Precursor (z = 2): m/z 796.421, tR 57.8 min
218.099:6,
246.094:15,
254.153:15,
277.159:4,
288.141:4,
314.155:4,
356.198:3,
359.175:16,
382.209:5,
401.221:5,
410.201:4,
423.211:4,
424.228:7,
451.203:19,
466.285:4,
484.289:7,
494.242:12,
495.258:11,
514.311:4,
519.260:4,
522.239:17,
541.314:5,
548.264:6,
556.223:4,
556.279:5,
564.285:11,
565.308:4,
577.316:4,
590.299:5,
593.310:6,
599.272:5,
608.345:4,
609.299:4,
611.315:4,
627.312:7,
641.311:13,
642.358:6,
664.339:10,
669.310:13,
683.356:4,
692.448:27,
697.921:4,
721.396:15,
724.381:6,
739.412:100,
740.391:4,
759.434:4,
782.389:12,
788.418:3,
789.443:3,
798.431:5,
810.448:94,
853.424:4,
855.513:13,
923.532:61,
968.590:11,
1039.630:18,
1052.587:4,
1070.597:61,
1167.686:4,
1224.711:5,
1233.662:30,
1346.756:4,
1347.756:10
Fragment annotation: y_4 484.289 | y_5 +G 541.314 | y_6 +T 642.358 | y_7 +P 739.412 | y_8 +A 810.448 | y_9 +I 923.532 | y_10 +F 1070.597 | y_11 +Y 1233.662 | y_12 +L 1346.756 | b_2 +AC[Propionamide] 246.094 | b_3 +L 359.175 | b_4 +Y 522.239 | b_5 +F 669.310 | b_6 +I 782.389 | b_7 +A 853.424 | y_7-H2O 721.396 | y_10-H2O 1052.587 | a_2 218.099 | a_4 494.242 | a_5 641.311 | int(C[Propionamide]LY) 451.203 | int(YFIA) 495.258
Best candidate: AC[Propionamide]LYFIAPTGHSLK (confident, 99%)
Modifications: propionamide on C2; Intensity explained: 66%; Bonds covered: 9 of 13; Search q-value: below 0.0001; Protein's organism: Homo sapiens; Observed mass: 1590.827 Da; Cleavage: one end was not made by the enzyme

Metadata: Sample origin: Homo sapiens. Conditions of this sample: material: cerebral cortex; clinical group: Alzheimer disease; extract: sarkosyl-insoluble fraction. Proteolysis was carried out with trypsin. Mass spectrometer used: timsTOF Pro.